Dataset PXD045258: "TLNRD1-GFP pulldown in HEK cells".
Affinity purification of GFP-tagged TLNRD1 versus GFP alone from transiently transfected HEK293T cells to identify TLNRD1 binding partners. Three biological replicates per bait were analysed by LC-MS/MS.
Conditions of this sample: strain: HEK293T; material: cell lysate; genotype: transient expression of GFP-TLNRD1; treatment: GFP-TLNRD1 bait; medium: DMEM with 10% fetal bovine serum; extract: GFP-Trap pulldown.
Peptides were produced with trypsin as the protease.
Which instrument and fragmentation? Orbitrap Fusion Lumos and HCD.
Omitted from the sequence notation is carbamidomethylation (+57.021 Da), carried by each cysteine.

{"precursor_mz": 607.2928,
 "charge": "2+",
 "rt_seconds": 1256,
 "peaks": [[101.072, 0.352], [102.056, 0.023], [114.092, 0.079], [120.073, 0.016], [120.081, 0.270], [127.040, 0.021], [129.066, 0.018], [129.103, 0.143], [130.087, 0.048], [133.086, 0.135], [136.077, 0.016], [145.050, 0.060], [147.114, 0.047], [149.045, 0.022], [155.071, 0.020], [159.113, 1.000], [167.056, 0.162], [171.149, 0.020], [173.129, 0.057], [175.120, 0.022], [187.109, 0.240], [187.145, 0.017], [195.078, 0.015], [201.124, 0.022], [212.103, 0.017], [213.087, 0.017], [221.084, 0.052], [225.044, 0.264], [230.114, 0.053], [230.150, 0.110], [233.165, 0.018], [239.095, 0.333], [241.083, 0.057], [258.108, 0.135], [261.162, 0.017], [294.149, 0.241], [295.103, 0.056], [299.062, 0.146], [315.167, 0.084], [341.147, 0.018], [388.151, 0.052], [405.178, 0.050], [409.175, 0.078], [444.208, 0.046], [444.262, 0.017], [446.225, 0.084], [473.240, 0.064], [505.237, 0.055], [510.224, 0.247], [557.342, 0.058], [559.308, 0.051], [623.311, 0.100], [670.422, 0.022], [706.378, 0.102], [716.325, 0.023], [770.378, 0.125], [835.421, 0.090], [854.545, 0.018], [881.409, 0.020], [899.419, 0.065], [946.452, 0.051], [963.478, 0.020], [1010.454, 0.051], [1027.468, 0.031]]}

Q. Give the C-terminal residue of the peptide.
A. Lysine (K).

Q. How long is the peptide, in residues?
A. 10 residues.

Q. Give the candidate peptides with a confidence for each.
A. SVQEFLTDM(+15.99)K
Confidence: near certain

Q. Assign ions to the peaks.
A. 101.07 immonium Q, 102.06 immonium E, 120.08 immonium F, 129.10 y1-H2O, 130.09 y1-NH3, 147.11 y1, 159.11 a2, 187.11 b2, 230.11 QE-CO internal, 230.15 y2-CH4SO, 233.17 FL-CO internal, 258.11 QE internal, 261.16 FL internal, 294.15 y2, 315.17 b3, 405.18 QEF internal, 409.18 y3, 444.21 b4, 446.23 y4-CH4SO, 505.24 y8-H2O²⁺, 510.22 y4, 559.31 y5-CH4SO, 623.31 y5, 706.38 y6-CH4SO, 770.38 y6, 835.42 y7-CH4SO, 881.41 y7-H2O, 899.42 y7, 963.48 y8-CH4SO, 1010.45 y8-NH3, 1027.47 y8

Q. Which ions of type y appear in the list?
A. y1, y2, y3, y4, y5, y6, y7 and y8.

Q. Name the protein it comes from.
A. Tyrosine-protein kinase BAZ1B (BAZ1B, Q9UIG0), residues 1400 to 1409.

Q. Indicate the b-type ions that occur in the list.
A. b2, b3 and b4.

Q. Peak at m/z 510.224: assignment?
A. The signal at m/z 510.224 corresponds to y4, namely the last 4 residues (TDMK), charge 1+.